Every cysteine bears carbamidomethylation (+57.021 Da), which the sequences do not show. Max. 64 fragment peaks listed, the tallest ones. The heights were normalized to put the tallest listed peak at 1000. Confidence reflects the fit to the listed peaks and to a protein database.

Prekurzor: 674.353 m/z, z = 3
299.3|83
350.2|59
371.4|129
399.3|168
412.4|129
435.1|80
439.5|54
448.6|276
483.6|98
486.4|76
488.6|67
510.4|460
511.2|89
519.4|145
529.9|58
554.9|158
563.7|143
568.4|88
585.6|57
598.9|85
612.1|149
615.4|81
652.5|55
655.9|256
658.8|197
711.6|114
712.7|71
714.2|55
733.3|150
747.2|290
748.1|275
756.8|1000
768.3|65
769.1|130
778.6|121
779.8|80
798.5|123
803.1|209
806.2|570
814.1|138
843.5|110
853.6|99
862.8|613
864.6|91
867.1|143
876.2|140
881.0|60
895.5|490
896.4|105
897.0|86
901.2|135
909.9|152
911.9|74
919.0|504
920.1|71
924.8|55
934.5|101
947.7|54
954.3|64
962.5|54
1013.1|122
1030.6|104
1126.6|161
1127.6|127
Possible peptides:
1. ALILVPEFATAPGAALS[Phospho]SGR	55%
2. ALILVPEFATAPGAALSS[Phospho]GR	40%
Observed mass: 2020.037 Da
Annotation, assuming the first: y7++ 371.4, y10++ 483.6, y4+ 486.4, b5+ 510.4, b5+ iso1 511.2, b10-H2O++ 519.4, b11-H2O++ 554.9, b11++ 563.7, y14-H3PO4++ 658.8, y15++ 756.8, b16++ 768.3, y8+ 798.5, b17-H3PO4++ 803.1, y16++ 806.2, y17++ 862.8, y9+ or b18++ 895.5, y18++ 919.0, b11+ 1126.6, b11+ iso1 1127.6

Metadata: The sample: organism: Chlamydomonas reinhardtii; material: cells; medium: photoautotrophic, nitrogen-deficient, air with 5% CO2. Peptides were produced with trypsin as the protease. Analysis was carried out on LTQ Orbitrap. MS2 resolution: low (0.5 m/z tolerance).